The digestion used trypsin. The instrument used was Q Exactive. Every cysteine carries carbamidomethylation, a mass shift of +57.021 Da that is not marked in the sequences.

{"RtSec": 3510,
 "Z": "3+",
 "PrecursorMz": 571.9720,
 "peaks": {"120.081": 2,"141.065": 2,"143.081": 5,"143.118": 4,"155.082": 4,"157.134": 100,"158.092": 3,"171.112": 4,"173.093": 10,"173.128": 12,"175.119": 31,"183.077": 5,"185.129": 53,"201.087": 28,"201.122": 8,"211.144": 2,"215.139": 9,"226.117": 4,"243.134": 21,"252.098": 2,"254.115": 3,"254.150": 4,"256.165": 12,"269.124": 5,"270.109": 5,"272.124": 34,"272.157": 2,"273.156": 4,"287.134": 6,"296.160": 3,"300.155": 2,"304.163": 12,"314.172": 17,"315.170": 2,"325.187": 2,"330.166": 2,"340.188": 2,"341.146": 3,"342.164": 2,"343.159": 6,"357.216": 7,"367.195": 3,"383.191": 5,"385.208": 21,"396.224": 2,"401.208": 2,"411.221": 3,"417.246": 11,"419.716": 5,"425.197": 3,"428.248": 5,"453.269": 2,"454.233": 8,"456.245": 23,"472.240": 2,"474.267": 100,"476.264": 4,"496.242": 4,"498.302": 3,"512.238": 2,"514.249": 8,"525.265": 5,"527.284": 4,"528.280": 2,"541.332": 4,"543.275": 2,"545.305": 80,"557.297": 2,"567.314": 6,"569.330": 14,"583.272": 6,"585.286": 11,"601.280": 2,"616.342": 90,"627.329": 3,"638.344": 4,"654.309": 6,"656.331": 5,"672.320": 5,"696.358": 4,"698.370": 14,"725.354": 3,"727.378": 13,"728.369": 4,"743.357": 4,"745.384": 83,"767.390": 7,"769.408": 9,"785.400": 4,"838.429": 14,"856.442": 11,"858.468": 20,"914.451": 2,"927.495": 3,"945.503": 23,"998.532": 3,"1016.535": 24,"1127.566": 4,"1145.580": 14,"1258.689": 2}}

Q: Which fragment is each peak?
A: {"143.081": "int(AA)", "143.118": "int(GL-CO)", "157.134": "a2", "158.092": "y1-NH3", "171.112": "int(GL)", "173.093": "int(AE-CO)", "173.128": "int(SL-CO)", "175.119": "y1", "183.077": "int(AE-H2O)", "185.129": "b2", "201.087": "int(AE)", "201.122": "int(SL)", "215.139": "int(LE-CO)", "243.134": "int(LE)", "254.115": "int(AEA-H2O)", "256.165": "b3", "272.124": "int(AEA)", "273.156": "y5++", "287.134": "y2-NH3", "296.160": "int(IAE-H2O)", "300.155": "int(GLE)", "304.163": "y2", "314.172": "int(IAE)", "330.166": "int(SLE)", "357.216": "a4", "367.195": "b4-H2O", "385.208": "b4", "417.246": "y3", "428.248": "a5", "456.245": "b5", "474.267": "y4", "528.280": "y5-NH3", "541.332": "a6", "545.305": "y5", "569.330": "b6", "616.342": "y6", "698.370": "b7", "727.378": "y7-H2O", "745.384": "y7", "769.408": "b8", "838.429": "b9-H2O", "856.442": "b9", "858.468": "y8", "927.495": "y9-H2O", "945.503": "y9", "998.532": "y10-H2O", "1016.535": "y10", "1127.566": "y11-H2O", "1145.580": "y11"}

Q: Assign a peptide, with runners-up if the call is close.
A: AIAEALEASLEAAGLER
Estimated probability: 0.99